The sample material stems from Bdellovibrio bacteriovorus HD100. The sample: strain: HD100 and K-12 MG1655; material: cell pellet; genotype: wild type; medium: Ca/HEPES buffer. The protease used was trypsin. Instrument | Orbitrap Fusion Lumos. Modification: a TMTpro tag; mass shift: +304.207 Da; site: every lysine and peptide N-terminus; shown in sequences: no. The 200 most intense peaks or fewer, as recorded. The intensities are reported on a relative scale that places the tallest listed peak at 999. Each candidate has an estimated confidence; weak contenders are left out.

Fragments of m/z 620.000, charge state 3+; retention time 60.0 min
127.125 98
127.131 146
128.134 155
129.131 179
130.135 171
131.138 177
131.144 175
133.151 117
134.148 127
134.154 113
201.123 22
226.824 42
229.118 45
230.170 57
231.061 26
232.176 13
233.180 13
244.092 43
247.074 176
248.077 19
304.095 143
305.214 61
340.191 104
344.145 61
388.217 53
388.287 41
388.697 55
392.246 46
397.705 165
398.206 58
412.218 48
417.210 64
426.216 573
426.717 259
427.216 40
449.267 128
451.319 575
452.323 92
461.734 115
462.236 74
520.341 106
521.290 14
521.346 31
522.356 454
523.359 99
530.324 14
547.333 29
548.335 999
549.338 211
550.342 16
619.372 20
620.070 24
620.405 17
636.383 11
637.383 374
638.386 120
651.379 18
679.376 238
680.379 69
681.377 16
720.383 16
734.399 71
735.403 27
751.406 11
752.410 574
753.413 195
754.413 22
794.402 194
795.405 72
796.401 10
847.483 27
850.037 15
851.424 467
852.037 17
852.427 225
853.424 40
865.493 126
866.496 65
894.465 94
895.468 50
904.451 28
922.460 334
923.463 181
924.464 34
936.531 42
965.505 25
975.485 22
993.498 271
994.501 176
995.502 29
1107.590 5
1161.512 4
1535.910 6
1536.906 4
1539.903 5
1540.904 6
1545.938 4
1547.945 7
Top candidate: SGVMDGAALDDAK
Assignment confidence: very high
Modified residues: only the fixed ones | Formula: C66[13C]14H134N16[15N]4O27S | Calculated mass: 1856.9799 Da | Share of listed intensity explained: 82% | Bond coverage: 12 of 12 | Taxon: Bdellovibrio bacteriovorus | Observed mass: 1856.978 Da | Order taken from the database: none
Annotated peaks:
ion	m/z
y1	451.319
y2	522.356
y3	637.383
y4	752.410
y5	865.493
y6	936.531
b1	392.246
b2	449.267
b3	548.335
b4	679.376
b5	794.402
b6	851.424
b7	922.460
b8	993.498
y3-H2O	619.372
y4-H2O	734.399
y5-H2O	847.483
b3-H2O	530.324
b7-H2O	904.451
b8-H2O	975.485
a3	520.341
a4	651.379
a7	894.465
a8	965.505
internal-LD-CO	201.123
internal-LD	229.118
internal-DD	231.061
internal-DGA	244.092
internal-MD	247.074
internal-MDG	304.095
internal-LDD	344.145
tag ion	305.214
tag reporter	127.125
tag reporter	127.131
tag reporter	128.134
tag reporter	129.131
tag reporter	130.135
tag reporter	131.138
tag reporter	131.144
tag reporter	133.151
tag reporter	134.148
tag reporter	134.154
internal-MD isotope	248.077
y1 isotope	452.323
a3 isotope	521.346
y2 isotope	523.359
b3 isotope	549.338
b3 2nd isotope	550.342
y3 isotope	638.386
b4 isotope	680.379
b4 2nd isotope	681.377
y4-H2O isotope	735.403
y4 isotope	753.413
y4 2nd isotope	754.413
b5 isotope	795.405
b5 2nd isotope	796.401
b6 isotope	852.427
b6 2nd isotope	853.424
y5 isotope	866.496
a7 isotope	895.468
b7 isotope	923.463
b7 2nd isotope	924.464
b8 isotope	994.501
b8 2nd isotope	995.502